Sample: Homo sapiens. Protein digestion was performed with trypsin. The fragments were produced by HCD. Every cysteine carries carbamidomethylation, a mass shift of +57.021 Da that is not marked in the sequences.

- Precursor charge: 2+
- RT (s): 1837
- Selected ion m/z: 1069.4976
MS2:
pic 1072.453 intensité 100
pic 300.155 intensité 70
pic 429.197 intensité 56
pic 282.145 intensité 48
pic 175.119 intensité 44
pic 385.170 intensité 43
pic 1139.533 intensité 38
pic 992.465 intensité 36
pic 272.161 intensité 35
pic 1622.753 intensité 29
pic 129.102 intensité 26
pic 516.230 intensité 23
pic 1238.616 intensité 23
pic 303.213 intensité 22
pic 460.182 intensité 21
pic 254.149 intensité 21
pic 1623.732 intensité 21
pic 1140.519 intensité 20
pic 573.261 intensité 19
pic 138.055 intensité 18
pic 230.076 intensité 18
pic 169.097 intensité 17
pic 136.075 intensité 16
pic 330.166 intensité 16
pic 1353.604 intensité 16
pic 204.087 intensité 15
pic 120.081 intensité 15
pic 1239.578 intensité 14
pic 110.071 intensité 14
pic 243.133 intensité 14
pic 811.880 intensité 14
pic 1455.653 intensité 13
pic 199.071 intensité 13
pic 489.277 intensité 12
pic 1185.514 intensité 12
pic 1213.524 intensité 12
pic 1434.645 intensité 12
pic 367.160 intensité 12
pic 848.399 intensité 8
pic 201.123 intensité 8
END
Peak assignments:
imm. F	120.081
PA internal	169.097
y1	175.119
SL internal	201.123
LE internal	243.133
a3	272.161
b3-H2O	282.145
b3	300.155
y2	303.213
SLE internal	330.166
ESPA internal	385.170
b4	429.197
y4	489.277
b5	516.230
y15++	811.880
y7	848.399
y9	992.465
y10	1139.533
y11	1238.616
y15	1622.753
Assignment: (+42.01)-GSLESPATDVFGSTEEGEKR 0.99
Mass error: -0.2 ppm
Intensity explained: 58%
Protein match: 26S proteasome non-ATPase regulatory subunit 12 (PSMD12, O00232)
Organism: Homo sapiens
Measured neutral mass: 2136.981 Da
Residues the ladder does not order: G1-L3, P6-D9, G12-S13, T14-E16, G17-E18